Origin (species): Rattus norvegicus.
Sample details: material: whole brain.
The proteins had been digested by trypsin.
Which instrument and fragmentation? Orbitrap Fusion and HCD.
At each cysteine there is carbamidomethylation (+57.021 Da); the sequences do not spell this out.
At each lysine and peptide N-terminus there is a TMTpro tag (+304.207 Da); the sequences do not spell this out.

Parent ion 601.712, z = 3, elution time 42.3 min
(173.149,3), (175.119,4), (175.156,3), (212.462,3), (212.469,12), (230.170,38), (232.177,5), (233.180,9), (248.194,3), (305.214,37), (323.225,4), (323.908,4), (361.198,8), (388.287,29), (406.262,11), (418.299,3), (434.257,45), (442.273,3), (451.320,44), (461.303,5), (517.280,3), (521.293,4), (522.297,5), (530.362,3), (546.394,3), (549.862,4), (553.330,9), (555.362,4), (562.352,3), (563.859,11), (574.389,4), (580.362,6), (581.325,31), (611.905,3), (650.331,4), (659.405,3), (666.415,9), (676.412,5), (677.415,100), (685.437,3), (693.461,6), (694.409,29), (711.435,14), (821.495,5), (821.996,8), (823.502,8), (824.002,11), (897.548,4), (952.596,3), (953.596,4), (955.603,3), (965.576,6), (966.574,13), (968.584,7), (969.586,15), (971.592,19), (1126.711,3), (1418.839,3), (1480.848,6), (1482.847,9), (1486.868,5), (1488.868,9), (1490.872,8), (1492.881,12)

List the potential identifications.
- EFLKPEK - confident

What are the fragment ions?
[(451.320, "y1 +K"), (580.362, "y2 +E"), (677.415, "y3 +P"), (555.362, "y4^2 +K"), (611.905, "y5^2 +L"), (685.437, "y6^2 +F"), (434.257, "b1 +E"), (581.325, "b2 +F"), (694.409, "b3 +L"), (1126.711, "b4 +K"), (563.859, "b4^2"), (562.352, "y2-H2O"), (659.405, "y3-H2O"), (406.262, "a1"), (553.330, "a2"), (666.415, "a3"), (530.362, "int. KP"), (546.394, "int. LK"), (693.461, "int. FLK"), (305.214, "intact tag")]

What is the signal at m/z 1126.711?
At m/z 1126.711: b4, corresponding to the first 4 residues (EFLK), charge 1+.